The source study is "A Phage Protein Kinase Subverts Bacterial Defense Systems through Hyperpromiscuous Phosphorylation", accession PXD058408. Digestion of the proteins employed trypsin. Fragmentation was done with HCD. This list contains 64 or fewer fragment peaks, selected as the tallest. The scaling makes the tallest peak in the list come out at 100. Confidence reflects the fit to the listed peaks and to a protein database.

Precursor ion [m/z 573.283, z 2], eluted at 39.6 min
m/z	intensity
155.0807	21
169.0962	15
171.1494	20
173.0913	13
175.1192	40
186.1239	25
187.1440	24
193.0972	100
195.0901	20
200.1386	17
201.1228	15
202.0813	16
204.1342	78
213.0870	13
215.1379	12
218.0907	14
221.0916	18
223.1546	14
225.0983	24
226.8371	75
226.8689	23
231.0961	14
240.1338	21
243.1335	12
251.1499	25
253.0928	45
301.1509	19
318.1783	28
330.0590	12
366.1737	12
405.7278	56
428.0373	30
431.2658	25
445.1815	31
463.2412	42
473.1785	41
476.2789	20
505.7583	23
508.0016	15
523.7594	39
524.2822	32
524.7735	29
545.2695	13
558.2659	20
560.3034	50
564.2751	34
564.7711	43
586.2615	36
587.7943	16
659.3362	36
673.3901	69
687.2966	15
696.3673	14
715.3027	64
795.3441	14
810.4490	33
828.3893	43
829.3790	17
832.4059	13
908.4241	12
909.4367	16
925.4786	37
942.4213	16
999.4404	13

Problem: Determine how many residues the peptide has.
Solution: It contains 10 residues.

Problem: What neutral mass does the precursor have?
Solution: It is 1144.551 Da, since (m/z − 1.00728) × 2 gives that value.

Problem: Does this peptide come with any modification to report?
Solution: Negative.

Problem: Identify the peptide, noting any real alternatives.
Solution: GYDHLELNGK
Confidence: 99%

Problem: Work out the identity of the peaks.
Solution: y2 +GK = 204.1342 | y3 +N = 318.1783 | y4 +L = 431.2658 | y5 +E = 560.3034 | y6 +L = 673.3901 | y7 +H = 810.4490 | y7 2+ = 405.7278 | y8 +D = 925.4786 | y8 2+ = 463.2412 | b2 +GY = 221.0916 | b4 +DH = 473.1785 | b5 +L = 586.2615 | b6 +E = 715.3027 | b7 +L = 828.3893 | b8 +N = 942.4213 | y2-H2O = 186.1239 | y3-NH3 = 301.1509 | a2 = 193.0972 | a4 = 445.1815 | a5 = 558.2659 | precursor-H2O 2+ = 564.2751 | precursor-NH3 2+ = 564.7711 | internal-LE-CO = 215.1379 | internal-HL-CO = 223.1546 | internal-DH-CO = 225.0983 | internal-LE = 243.1335 | internal-HL = 251.1499 | internal-DH = 253.0928

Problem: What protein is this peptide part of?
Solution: Alanine--tRNA ligase (alaS, Q8X3W8), residues 460 to 469.

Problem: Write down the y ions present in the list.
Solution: y2, y3, y4, y5, y6, y7 and y8.

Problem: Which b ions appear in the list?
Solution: b2, b4, b5, b6, b7 and b8.